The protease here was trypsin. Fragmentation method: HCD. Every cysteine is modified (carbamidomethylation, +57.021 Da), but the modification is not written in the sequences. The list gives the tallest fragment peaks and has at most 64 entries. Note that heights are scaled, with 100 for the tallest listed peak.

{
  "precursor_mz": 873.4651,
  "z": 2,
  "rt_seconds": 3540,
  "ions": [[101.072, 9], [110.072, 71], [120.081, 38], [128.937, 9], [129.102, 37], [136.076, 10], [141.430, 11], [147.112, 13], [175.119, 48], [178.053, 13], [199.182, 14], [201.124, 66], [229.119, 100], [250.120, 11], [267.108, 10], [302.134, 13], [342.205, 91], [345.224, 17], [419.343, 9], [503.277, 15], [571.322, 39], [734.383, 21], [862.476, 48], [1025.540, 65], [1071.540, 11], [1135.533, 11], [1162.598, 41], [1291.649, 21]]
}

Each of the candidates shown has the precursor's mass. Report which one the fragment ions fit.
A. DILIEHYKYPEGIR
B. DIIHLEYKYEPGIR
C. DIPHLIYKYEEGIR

Which one? A, DILIEHYKYPEGIR.

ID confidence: confident
Interpreted peaks:
* 110.072 = Imm-H
* 136.076 = Imm-Y
* 175.119 = y1
* 201.124 = a2
* 229.119 = b2
* 267.108 = internal EH
* 342.205 = b3
* 345.224 = y3
* 571.322 = y5
* 734.383 = y6
* 862.476 = y7
* 1025.540 = y8
* 1162.598 = y9
* 1291.649 = y10